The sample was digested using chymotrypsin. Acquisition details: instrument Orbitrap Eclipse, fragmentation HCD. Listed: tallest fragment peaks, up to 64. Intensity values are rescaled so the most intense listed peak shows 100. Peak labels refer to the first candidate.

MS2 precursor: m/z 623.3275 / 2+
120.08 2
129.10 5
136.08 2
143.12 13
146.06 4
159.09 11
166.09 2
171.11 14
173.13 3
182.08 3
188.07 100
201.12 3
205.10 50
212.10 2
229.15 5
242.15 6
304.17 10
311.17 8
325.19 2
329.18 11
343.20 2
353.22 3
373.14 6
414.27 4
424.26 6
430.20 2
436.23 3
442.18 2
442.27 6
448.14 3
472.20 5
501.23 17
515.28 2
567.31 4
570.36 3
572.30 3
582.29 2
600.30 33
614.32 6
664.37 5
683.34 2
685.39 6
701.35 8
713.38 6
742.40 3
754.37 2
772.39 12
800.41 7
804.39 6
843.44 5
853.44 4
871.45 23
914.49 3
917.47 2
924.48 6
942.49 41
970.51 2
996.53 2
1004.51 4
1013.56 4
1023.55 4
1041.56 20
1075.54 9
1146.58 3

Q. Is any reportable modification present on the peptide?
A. None.

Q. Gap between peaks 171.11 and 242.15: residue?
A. The spacing of 71.04 matches alanine (A), whose residue mass is 71.04.

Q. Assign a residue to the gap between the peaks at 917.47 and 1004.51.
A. That is a gap of 87.04, so it matches serine (S) (residue mass 87.03).

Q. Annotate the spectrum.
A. y1 = 205.10, y2 = 304.17, y7 = 804.39, y8 = 917.47, y9 = 1004.51, y10 = 1075.54, y11 = 1146.58, b2 = 171.11, b3 = 242.15, b4 = 329.18, b5 = 442.27, b6 = 570.36, b7 = 685.39, b7^2+ = 343.20, b9 = 871.45, b9^2+ = 436.23, b10 = 942.49, b11 = 1041.56, b4-H2O = 311.17, b5-H2O = 424.26, b9-H2O = 853.44, b10-H2O = 924.48, b11-H2O = 1023.55, a2 = 143.12, a5 = 414.27, a10 = 914.49, a11 = 1013.56, precursor-H2O^2+ = 614.32, internal-SI-CO = 173.13, internal-SI = 201.12, internal-DGEA = 373.14, internal-KDGE = 430.20, W immonium = 159.09

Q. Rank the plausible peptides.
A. VAASIKDGEAVW, probability 0.99

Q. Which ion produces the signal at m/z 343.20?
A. Ion: b7^2+. m/z: 343.20. Corresponds to the first 7 residues (VAASIKD), charge 2+.